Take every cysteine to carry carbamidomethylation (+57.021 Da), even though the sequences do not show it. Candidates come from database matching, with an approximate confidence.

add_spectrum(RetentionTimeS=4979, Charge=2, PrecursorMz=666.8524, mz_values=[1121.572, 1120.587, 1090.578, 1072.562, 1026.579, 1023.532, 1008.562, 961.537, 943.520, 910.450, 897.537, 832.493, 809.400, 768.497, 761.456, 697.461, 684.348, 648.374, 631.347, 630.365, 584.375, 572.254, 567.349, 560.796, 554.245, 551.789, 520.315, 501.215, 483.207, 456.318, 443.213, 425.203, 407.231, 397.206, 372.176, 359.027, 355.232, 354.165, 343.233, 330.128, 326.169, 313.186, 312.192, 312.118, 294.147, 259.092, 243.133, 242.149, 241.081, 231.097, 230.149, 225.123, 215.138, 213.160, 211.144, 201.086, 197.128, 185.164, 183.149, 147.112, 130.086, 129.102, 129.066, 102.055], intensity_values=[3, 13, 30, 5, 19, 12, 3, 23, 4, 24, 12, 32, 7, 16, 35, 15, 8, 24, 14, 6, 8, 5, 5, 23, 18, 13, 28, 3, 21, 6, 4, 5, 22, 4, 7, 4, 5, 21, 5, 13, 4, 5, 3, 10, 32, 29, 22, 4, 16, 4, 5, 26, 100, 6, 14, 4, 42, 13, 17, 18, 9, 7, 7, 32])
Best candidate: EIEEALQLLM[Oxidation]K, probability 0.90
Molecular formula: C58H101N13O20S; Monoisotopic mass: 1331.7007 Da; Explained intensity: 75%; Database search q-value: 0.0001; Protein match: glycine--tRNA ligase (AXG93_2852s1130, A0A176WKK4); Protein's organism: Marchantia polymorpha; Precursor neutral mass: 1331.690 Da
Annotated peaks: a1 (102.055), y1-H2O (129.102), y1-NH3 (130.086), y1 (147.112), int. EA (201.086), a2 (215.138), b2-H2O (225.123), y2-CH4SO (230.149), int. EE-CO (231.097), int. EE-H2O (241.081), int. LQ (242.149), b2 (243.133), int. EE (259.092), y2 (294.147), int. EEA-H2O (312.118), int. ALQ (313.186), int. EEA (330.128), y3-CH4SO (343.233), b3-H2O (354.165), int. LQL (355.232), b3 (372.176), y3 (407.231), int. IEEA (443.213), y4-CH4SO (456.318), b4-H2O (483.207), b4 (501.215), y4 (520.315), b5-H2O (554.245), b5 (572.254), y5-CH4SO (584.375), y5-NH3 (631.347), y5 (648.374), y6-CH4SO (697.461), y6 (761.456), y7-CH4SO (768.497), y7 (832.493), y8-CH4SO (897.537), y8-H2O (943.520), y8 (961.537), y9-CH4SO (1026.579), y9-H2O (1072.562), y9 (1090.578)
Likely also present: VLPLTFDASLEK/2 at m/z 666.87, with b2 (213.160), y7 (809.400), y8 (910.450), y9 (1023.532), y10 (1120.587)

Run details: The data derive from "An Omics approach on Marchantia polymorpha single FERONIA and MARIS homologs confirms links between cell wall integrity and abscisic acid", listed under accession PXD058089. This one is from Marchantia polymorpha. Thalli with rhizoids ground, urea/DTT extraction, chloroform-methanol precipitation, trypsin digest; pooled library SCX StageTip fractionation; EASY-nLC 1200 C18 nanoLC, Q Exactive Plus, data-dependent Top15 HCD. The sample: run type: fraction series; material: thallus with rhizoids; pooled conditions: Tak-1, Tak-2, Mpfer-1, Mpmri-1; extract: strong cation exchange fractionation; fraction: SCX fraction 5. For digestion, trypsin was used. Instrument and fragmentation method: Q Exactive Plus, HCD.